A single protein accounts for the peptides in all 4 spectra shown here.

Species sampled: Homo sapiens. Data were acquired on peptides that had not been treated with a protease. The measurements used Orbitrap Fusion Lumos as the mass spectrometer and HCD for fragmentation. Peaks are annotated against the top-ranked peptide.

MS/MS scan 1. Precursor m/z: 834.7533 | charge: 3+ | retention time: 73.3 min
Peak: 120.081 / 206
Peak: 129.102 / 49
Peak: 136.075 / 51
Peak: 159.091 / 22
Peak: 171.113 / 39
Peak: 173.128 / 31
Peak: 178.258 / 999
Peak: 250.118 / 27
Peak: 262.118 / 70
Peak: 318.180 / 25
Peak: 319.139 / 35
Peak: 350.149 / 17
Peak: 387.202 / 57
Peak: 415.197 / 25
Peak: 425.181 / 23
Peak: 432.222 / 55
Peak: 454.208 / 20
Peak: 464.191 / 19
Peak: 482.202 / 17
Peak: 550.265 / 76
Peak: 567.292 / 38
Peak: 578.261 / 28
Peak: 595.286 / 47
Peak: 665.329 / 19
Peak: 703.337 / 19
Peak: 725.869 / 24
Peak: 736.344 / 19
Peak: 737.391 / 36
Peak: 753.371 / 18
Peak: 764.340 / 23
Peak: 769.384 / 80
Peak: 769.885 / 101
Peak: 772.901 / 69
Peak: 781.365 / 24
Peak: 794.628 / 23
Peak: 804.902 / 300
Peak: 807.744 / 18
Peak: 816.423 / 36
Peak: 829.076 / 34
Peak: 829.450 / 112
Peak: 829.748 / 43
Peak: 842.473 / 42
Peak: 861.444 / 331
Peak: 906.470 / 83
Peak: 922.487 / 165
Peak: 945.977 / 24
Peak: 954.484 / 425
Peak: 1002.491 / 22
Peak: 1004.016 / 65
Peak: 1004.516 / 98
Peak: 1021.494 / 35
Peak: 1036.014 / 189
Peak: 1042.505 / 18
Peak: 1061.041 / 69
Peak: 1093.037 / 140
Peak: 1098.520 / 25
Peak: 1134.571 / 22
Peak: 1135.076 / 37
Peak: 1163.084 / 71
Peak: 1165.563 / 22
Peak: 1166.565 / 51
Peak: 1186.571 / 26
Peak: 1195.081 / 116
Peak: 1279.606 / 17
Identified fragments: 665.329 (y5+); 906.470 (y7+ +LQ); 1021.494 (y8+ +D); 725.869 (y12++); 769.384 (y13++ +S); 804.902 (y14++ +A); 861.444 (y15++ +I); 954.484 (y16++ +W); 1036.014 (y17++ +Y); 1093.037 (y18++ +N); 1166.565 (y19++ +F); 1195.081 (y20++ +G); 171.113 (b2+ +LG); 318.180 (b3+ +F); 432.222 (b4+ +N); 595.286 (b5+ +Y); 781.365 (b6+ +W); 842.473 (y7-CH4SO+); 772.901 (y14-CH4SO++); 829.450 (y15-CH4SO++); 922.487 (y16-CH4SO++); 945.977 (y16-NH3++); 1004.016 (y17-CH4SO++); 1061.041 (y18-CH4SO++); 1134.571 (y19-CH4SO++); 1163.084 (y20-CH4SO++); 1186.571 (y20-NH3++); 415.197 (b4-NH3+); 578.261 (b5-NH3+); 764.340 (b6-NH3+); 567.292 (a5+); 753.371 (a6+); 829.076 (prec-NH3+++); 262.118 (internal FN); 319.139 (internal GFN); 350.149 (internal YW); 425.181 (internal FNY); 464.191 (internal NYW); 482.202 (internal GFNY); 120.081 (immonium F); 136.075 (immonium Y); 159.091 (immonium W); 769.885 (y13++ isotope); 1004.516 (y17-CH4SO++ isotope); 1135.076 (y19-CH4SO++ isotope)
Possible sequences:
1. LGFNYWIASSRSVDLQTRIM(ox)E 99%

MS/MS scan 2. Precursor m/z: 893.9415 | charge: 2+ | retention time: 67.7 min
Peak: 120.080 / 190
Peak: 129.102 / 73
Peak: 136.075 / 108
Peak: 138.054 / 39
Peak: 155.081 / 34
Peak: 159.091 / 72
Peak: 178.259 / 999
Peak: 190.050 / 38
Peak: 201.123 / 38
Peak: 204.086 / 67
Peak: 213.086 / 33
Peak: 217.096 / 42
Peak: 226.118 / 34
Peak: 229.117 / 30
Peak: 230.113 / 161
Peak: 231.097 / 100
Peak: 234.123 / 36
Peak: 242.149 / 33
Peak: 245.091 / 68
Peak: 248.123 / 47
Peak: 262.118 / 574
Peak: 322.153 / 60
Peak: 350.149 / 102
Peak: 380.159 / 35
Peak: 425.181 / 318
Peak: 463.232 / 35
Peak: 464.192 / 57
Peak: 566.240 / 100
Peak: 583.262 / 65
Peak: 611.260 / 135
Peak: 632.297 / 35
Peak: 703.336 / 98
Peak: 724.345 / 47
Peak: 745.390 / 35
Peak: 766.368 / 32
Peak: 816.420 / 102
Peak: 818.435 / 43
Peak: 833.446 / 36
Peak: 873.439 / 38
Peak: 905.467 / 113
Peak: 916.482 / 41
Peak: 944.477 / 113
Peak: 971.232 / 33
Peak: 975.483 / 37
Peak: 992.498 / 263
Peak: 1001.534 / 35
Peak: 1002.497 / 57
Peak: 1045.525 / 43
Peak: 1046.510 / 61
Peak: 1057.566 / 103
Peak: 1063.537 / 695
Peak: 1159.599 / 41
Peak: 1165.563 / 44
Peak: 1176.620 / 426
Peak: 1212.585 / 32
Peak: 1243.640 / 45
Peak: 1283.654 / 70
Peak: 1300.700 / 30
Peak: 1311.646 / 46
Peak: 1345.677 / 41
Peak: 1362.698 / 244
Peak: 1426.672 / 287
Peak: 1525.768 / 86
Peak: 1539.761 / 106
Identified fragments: 248.123 (y2+ +QT); 818.435 (y7+); 905.467 (y8+ +S); 992.498 (y9+ +S); 1063.537 (y10+ +A); 1176.620 (y11+ +I); 1362.698 (y12+ +W); 1525.768 (y13+ +Y); 262.118 (b2+ +FN); 425.181 (b3+ +Y); 611.260 (b4+ +W); 724.345 (b5+ +I); 1212.585 (b10+); 1311.646 (b11+ +V); 1426.672 (b12+ +D); 1539.761 (b13+ +L); 230.113 (y2-H2O+); 231.097 (y2-NH3+); 1045.525 (y10-H2O+); 1046.510 (y10-NH3+); 1159.599 (y11-NH3+); 1345.677 (y12-NH3+); 245.091 (b2-NH3+); 234.123 (a2+); 583.262 (a4+); 1283.654 (a11+); 201.123 (internal DL-CO); 229.117 (internal DL); 242.149 (internal LQ); 322.153 (internal YW-CO); 350.149 (internal YW); 463.232 (internal YWI); 464.192 (internal NYW); 120.080 (immonium F); 136.075 (immonium Y); 159.091 (immonium W)
Possible sequences:
1. FNYWIASSRSVDLQT 99%

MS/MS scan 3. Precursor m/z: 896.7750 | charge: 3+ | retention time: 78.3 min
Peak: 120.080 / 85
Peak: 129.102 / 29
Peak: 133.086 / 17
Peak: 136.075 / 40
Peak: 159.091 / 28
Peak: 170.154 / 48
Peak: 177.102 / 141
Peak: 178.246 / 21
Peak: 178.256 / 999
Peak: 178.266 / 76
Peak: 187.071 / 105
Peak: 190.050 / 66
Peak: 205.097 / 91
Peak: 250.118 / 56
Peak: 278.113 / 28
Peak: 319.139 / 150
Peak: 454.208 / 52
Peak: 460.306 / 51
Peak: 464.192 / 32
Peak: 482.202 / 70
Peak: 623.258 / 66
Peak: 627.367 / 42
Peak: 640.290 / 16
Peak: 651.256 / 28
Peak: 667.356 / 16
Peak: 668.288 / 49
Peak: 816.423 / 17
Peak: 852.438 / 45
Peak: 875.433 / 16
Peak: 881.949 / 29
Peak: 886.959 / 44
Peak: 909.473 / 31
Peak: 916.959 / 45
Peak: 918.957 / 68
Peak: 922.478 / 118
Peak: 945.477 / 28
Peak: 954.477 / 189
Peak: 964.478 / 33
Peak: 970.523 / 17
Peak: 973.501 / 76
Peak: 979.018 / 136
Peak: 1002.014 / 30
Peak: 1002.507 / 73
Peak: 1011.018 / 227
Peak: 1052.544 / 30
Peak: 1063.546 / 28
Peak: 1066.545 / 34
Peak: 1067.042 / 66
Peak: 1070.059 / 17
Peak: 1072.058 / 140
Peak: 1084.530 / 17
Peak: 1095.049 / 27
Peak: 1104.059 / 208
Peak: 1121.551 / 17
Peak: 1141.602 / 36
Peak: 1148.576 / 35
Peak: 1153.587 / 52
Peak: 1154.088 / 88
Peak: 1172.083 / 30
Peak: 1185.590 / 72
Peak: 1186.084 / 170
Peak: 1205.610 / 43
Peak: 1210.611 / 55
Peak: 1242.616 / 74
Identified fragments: 964.478 (y8+); 1205.610 (y10+ +LQ); 875.433 (y15++); 918.957 (y16++ +S); 954.477 (y17++ +A); 1011.018 (y18++ +I); 1104.059 (y19++ +W); 1185.590 (y20++ +Y); 205.097 (b2+ +GF); 319.139 (b3+ +N); 482.202 (b4+ +Y); 668.288 (b5+ +W); 1121.551 (b19++); 1186.084 (b20++ +E); 1242.616 (b21++ +L); 187.071 (y2-H2O+); 886.959 (y16-CH4SO++); 922.478 (y17-CH4SO++); 945.477 (y17-H2O++); 979.018 (y18-CH4SO++); 1002.014 (y18-H2O++); 1002.507 (y18-NH3++); 1072.058 (y19-CH4SO++); 1095.049 (y19-H2O++); 1153.587 (y20-CH4SO++); 464.192 (b4-H2O+); 651.256 (b5-NH3+); 177.102 (a2+); 454.208 (a4+); 640.290 (a5+); 250.118 (internal NY-CO); 278.113 (internal NY); 120.080 (immonium F); 136.075 (immonium Y); 159.091 (immonium W); 1154.088 (y20-CH4SO++ isotope)
Possible sequences:
1. GFNYWIASSRSVDLQTRIM(ox)ELEG 99%

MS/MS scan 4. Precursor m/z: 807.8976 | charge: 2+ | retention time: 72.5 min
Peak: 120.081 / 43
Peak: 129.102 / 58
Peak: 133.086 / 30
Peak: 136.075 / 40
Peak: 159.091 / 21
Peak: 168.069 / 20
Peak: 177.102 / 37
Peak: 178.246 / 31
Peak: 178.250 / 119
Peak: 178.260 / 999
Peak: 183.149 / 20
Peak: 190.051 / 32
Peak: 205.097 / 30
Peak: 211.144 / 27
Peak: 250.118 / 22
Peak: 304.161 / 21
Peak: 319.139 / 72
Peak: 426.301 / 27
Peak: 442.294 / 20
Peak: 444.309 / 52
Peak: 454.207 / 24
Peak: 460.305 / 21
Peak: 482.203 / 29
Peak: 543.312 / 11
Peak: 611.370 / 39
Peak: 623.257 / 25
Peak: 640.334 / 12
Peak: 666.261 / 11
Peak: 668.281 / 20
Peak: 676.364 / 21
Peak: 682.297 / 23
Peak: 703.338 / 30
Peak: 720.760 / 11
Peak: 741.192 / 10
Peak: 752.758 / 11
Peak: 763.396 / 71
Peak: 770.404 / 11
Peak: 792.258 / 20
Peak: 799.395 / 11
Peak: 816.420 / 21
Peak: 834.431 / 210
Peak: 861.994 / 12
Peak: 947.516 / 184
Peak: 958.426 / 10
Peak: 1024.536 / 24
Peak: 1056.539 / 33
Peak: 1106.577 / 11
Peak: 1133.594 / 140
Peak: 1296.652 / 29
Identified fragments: 676.364 (y6+); 763.396 (y7+ +S); 834.431 (y8+ +A); 947.516 (y9+ +I); 1133.594 (y10+ +W); 1296.652 (y11+ +Y); 205.097 (b2+ +GF); 319.139 (b3+ +N); 482.203 (b4+ +Y); 668.281 (b5+ +W); 816.420 (y8-H2O+); 177.102 (a2+); 454.207 (a4+); 120.081 (immonium F); 136.075 (immonium Y); 159.091 (immonium W)
Possible sequences:
1. GFNYWIASSRSVDL 99%

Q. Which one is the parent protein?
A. Golgi membrane protein 1 (GOLM1, Q8NBJ4).

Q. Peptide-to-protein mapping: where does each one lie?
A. LGFNYWIASSRSVDLQTRIME (28-48), GFNYWIASSRSVDL (29-42), GFNYWIASSRSVDLQTRIMELEG (29-51), FNYWIASSRSVDLQT (30-44).

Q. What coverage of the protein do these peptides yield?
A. 24 of the 401 residues, or 6%.